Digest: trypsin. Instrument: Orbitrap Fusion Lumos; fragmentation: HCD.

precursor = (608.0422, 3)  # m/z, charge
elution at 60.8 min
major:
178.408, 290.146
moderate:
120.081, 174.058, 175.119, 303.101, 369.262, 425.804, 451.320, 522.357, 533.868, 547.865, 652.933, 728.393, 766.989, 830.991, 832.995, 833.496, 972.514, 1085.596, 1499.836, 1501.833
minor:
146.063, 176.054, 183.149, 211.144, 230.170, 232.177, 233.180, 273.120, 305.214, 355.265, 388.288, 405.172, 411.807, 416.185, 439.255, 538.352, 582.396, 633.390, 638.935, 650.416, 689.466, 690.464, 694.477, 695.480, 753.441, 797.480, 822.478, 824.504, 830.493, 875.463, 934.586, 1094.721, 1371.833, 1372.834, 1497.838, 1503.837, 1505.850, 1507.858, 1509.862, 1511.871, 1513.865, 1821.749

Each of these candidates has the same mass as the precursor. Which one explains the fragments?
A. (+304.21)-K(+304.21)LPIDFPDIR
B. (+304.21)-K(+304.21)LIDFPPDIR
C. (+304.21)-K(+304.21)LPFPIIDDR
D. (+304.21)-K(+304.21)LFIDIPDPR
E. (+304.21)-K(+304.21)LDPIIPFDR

Choice C ((+304.21)-K(+304.21)LPFPIIDDR).

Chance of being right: 99%
Fragment ions:
175.12: y1
290.15: y2
405.17: y3
728.39: y6
875.46: y7
972.51: y8
1085.60: y9
369.26: b1(2+)
425.80: b2(2+)
1094.72: b4
547.87: b4(2+)
652.93: b6(2+)
766.99: b8(2+)
824.50: b9(2+)
273.12: y2-17
183.15: internal LP-28
211.14: internal LP
439.26: internal PIID
120.08: immonium F
305.21: intact tag